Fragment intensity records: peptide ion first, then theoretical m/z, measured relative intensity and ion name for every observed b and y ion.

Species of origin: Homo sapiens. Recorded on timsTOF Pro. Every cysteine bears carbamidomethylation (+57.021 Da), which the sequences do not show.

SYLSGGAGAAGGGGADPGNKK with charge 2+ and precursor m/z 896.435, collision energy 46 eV
- (251.103,20) [b2]
- (275.208,5) [y2]
- (364.187,7) [b3]
- (389.251,10) [y3]
- (446.272,4) [y4]
- (451.219,6) [b4]
- (508.240,4) [b5]
- (543.325,100) [y5]
- (565.262,5) [b6]
- (636.299,8) [b7]
- (658.352,11) [y6]
- (693.320,5) [b8]
- (729.389,9) [y7]
- (764.357,13) [b9]
- (786.410,2) [y8]
- (835.394,8) [b10]
- (843.432,5) [y9]
- (892.416,5) [b11]
- (900.453,6) [y10]
- (949.437,4) [b12]
- (957.475,15) [y11]
- (1006.459,7) [b13]
- (1028.512,9) [y12]
- (1063.480,2) [b14]
- (1099.549,5) [y13]
- (1156.571,5) [y14]
- (1227.608,4) [y15]
- (1249.544,4) [b16]
- (1284.629,2) [y16]
- (1341.651,5) [y17]
- (1428.683,5) [y18]

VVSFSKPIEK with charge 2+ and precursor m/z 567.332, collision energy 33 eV
- (276.155,28) [y2]
- (286.176,43) [b3]
- (389.239,43) [y3]
- (486.292,100) [y4]
- (520.277,9) [b5]
- (614.387,18) [y5]
- (648.372,35) [b6]
- (701.419,71) [y6]
- (848.488,17) [y7]
- (935.520,77) [y8]
- (1034.588,34) [y9]

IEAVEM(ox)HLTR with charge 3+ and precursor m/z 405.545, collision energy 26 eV
- (243.134,48) [b2]
- (263.658,43) [y4^2]
- (276.167,73) [y2]
- (337.176,38) [y5^2]
- (389.251,100) [y3]
- (401.697,69) [y6^2]
- (451.232,48) [y7^2]
- (486.750,38) [y8^2]
- (526.310,64) [y4]
- (673.345,59) [y5]
- (802.388,28) [y6]
- (901.456,36) [y7]